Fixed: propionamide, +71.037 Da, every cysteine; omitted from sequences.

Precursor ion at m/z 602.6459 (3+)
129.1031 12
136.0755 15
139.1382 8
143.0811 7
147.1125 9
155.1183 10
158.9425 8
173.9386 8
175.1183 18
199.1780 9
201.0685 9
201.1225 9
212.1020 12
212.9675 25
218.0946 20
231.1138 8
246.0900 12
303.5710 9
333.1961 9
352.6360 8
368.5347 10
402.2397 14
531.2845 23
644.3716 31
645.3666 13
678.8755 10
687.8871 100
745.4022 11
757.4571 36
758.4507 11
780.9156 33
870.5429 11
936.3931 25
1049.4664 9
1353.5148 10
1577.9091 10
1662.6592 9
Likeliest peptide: ACADPAAGSVILLENLR with a sodium ion in place of a proton (+21.982 Da) (unlocalised)
How sure: good, 90%
Observed mass: 1804.916 Da
Fragment annotation:
129.1031 12 unassigned
136.0755 15 unassigned
139.1382 8 unassigned
143.0811 7 int. AA
147.1125 9 unassigned
155.1183 10 unassigned
158.9425 8 unassigned
173.9386 8 unassigned
175.1183 18 y1
199.1780 9 unassigned
201.0685 9 unassigned
201.1225 9 unassigned
212.1020 12 unassigned
212.9675 25 unassigned
218.0946 20 a2
231.1138 8 unassigned
246.0900 12 b2
303.5710 9 unassigned
333.1961 9 unassigned
352.6360 8 unassigned
368.5347 10 unassigned
402.2397 14 y3
531.2845 23 y4
644.3716 31 y5
645.3666 13 unassigned
678.8755 10 unassigned
687.8871 100 unassigned
745.4022 11 y14 2+
757.4571 36 y6
758.4507 11 unassigned
780.9156 33 y15 2+
870.5429 11 y7
936.3931 25 b10
1049.4664 9 b11
1353.5148 10 unassigned
1577.9091 10 unassigned
1662.6592 9 unassigned

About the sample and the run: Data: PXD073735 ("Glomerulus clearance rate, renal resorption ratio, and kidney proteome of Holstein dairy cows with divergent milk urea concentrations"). Organism of origin: Bos taurus. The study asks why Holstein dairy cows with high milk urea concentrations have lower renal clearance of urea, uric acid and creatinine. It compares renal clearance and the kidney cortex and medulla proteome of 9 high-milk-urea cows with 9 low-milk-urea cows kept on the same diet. The digest was prepared with trypsin. These spectra were measured on Q Exactive HF.